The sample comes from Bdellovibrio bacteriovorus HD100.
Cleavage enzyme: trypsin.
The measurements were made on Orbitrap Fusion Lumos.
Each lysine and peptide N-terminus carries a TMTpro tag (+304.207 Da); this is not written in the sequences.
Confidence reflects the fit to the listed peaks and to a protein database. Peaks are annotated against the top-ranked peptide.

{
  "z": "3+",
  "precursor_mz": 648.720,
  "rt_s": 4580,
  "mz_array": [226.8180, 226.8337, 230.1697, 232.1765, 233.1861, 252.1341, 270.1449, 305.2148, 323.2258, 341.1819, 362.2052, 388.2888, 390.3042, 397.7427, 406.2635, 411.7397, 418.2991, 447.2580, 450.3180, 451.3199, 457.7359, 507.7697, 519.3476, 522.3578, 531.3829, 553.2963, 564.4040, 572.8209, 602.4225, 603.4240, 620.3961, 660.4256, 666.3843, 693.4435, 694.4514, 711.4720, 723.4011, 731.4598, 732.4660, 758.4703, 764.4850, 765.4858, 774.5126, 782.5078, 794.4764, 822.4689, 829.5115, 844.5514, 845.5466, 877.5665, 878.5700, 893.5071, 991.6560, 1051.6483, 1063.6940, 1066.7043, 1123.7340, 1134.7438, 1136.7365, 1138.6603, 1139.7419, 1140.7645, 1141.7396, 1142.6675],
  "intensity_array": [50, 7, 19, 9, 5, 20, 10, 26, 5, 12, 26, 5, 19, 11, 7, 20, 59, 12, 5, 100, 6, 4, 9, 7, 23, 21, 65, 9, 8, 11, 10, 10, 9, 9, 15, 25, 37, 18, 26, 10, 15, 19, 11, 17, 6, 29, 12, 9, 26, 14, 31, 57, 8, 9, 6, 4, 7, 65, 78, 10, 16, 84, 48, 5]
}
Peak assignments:
ion	m/z
int APT-H2O	252.1341
int APT	270.1449
cleaved tag	305.2148
int APTA	341.1819
b1+	406.2635
y1+	451.3199
b2+	553.2963
y2+	564.4040
b3+	666.3843
y3-NH3+	694.4514
y3+	711.4720
b4+	723.4011
b5-CH4SO+	758.4703
y4-NH3+	765.4858
y4+	782.5078
a5+	794.4764
b5+	822.4689
b6-CH4SO+	829.5115
b6+	893.5071
y7+	1051.6483
Proposed sequence: TM(+15.99)IGVAPTAAFIK (prob. 0.99)
Formula: C77[13C]14H152N16[15N]4O23S
Protein: FHA domain-containing protein (Bd0474, Q6MQJ2)
Residues: 133-145
Precursor neutral mass: 1943.138 Da
Order not fixed by the main ion series: P7-A9